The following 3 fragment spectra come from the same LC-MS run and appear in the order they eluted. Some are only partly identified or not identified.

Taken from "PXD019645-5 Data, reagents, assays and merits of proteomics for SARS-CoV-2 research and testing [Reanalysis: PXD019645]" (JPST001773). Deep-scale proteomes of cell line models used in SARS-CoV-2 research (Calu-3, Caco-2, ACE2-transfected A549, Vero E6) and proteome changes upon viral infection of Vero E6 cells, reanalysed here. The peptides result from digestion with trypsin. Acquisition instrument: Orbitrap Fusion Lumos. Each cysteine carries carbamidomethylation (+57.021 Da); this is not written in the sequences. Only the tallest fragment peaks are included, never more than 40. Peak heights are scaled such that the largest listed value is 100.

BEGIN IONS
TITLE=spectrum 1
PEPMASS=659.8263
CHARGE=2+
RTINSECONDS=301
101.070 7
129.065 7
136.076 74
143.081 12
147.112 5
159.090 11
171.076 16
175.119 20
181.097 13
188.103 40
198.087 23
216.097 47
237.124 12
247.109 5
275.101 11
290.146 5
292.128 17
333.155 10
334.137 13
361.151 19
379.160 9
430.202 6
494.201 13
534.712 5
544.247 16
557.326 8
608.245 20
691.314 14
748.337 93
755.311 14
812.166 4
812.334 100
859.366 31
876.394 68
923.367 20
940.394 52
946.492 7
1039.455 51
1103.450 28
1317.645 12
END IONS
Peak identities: no ion series assigned
First choice: no reliable match

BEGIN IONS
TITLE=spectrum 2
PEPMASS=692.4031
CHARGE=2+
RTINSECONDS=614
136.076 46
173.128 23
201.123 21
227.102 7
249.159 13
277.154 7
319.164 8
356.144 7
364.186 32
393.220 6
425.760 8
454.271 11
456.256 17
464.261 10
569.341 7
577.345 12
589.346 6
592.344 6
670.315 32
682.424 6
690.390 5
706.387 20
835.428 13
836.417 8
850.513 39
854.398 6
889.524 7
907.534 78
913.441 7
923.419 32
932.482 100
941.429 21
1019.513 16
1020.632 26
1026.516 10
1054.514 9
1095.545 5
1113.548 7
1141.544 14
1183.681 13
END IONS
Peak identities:
- y7, 907.534
- y7^2, 454.271
- y9, 1183.681
- y9^2, 592.344
- b2, 201.123
- b3, 364.186
- a2, 173.128
- immonium Y, 136.076
First choice: SIYIKNKYLNK - uncertain, 40%

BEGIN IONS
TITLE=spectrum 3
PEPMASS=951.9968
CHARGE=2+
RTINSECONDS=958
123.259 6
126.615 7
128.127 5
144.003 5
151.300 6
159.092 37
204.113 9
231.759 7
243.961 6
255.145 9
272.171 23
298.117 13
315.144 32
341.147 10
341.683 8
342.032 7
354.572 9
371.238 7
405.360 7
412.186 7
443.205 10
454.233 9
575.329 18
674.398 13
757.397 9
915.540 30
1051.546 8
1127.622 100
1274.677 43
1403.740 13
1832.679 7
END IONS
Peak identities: no ion series assigned
First choice: no confident match